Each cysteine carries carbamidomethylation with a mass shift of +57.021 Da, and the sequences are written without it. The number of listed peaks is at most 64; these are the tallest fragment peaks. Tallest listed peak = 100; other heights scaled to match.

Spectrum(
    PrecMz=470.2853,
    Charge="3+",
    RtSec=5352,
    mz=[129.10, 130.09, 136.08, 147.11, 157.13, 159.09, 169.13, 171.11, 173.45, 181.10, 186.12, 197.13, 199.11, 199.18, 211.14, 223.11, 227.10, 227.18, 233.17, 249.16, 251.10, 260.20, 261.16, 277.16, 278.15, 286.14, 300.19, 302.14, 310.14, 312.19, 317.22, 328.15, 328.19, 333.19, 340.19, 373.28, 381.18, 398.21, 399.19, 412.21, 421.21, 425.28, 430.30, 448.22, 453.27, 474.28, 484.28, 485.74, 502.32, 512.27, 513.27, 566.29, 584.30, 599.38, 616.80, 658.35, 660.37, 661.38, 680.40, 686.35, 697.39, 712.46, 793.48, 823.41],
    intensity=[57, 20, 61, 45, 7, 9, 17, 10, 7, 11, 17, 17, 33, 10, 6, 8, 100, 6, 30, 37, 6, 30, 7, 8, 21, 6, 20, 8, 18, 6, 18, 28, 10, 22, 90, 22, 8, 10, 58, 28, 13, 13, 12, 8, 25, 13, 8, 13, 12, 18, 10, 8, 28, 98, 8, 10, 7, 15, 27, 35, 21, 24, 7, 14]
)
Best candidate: GKPTEAILPEILK
P(correct): 99%
Formula: C65H113N15O19
Calculated monoisotopic mass: 1407.8337 Da
Precursor error: +0.3 ppm
Cleavages seen: 9 of 12
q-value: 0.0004
From protein: Glycine--tRNA ligase beta subunit (glyS, Q8RH44)
Protein positions: 120-132
Precursor neutral mass: 1407.834 Da
Order not fixed by the main ion series: G1-K2, P3-E5
Fragment ions: 147.11 is y1, 260.20 is y2, 373.28 is y3, 502.32 is y4, 599.38 is y5, 300.19 is y5^2, 712.46 is y6, 186.12 is b2, 513.27 is b5, 584.30 is b6, 697.39 is b7, 129.10 is y1-H2O, 130.09 is y1-NH3, 566.29 is b6-H2O, 302.14 is TEA internal, 310.14 is PTE-H2O internal, 328.15 is PTE internal, 340.19 is LPE internal, 399.19 is PTEA internal, 453.27 is ILPE internal, 512.27 is PTEAI internal

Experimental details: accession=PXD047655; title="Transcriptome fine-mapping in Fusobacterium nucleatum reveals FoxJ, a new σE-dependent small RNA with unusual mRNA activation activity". The specimen is from Fusobacterium nucleatum subsp. nucleatum ATCC 23726. Enzymatic digestion was performed using trypsin. Tandem mass spectra were obtained on Orbitrap Fusion by means of HCD fragmentation.